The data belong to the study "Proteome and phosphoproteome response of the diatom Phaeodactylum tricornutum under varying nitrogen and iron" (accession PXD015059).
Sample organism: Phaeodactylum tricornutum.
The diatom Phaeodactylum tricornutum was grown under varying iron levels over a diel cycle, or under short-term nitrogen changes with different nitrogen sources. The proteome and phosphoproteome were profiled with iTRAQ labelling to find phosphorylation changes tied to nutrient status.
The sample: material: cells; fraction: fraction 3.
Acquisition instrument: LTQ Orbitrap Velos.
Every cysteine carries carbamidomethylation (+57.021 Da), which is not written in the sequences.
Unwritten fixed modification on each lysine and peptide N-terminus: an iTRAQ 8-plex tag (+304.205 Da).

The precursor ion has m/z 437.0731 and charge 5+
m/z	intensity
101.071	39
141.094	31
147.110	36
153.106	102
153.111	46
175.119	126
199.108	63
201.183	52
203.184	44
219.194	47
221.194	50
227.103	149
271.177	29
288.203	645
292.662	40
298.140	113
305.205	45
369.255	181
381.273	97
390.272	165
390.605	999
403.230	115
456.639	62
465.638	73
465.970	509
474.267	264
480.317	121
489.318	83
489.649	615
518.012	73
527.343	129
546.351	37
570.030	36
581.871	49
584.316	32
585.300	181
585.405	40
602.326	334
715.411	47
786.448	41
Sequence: KKPEALQADIR (prob. 99%)
Modifications: only the fixed ones
Theoretical neutral mass: 2180.3409 Da
Share of listed intensity explained: 80%
Precursor neutral mass: 2180.329 Da
Stretches of unproven order: P3-E4
Ions assigned:
101.071	39	imm(Q)
141.094	31	unknown
147.110	36	unknown
153.106	102	unknown
153.111	46	unknown
175.119	126	y1
199.108	63	internal-PE-CO
201.183	52	unknown
203.184	44	unknown
219.194	47	unknown
221.194	50	unknown
227.103	149	internal-PE
271.177	29	y2-NH3
288.203	645	y2
292.662	40	y5-H2O^2+
298.140	113	internal-PEA
305.205	45	unknown
369.255	181	b1^2+
381.273	97	unknown
390.272	165	unknown
390.605	999	b2^3+
403.230	115	y3
456.639	62	unknown
465.638	73	unknown
465.970	509	b4^3+
474.267	264	y4
480.317	121	unknown
489.318	83	unknown
489.649	615	b5^3+
518.012	73	unknown
527.343	129	b6^3+
546.351	37	unknown
570.030	36	b7^3+
581.871	49	unknown
584.316	32	y5-H2O
585.300	181	y5-NH3
585.405	40	b2^2+
602.326	334	y5
715.411	47	y6
786.448	41	y7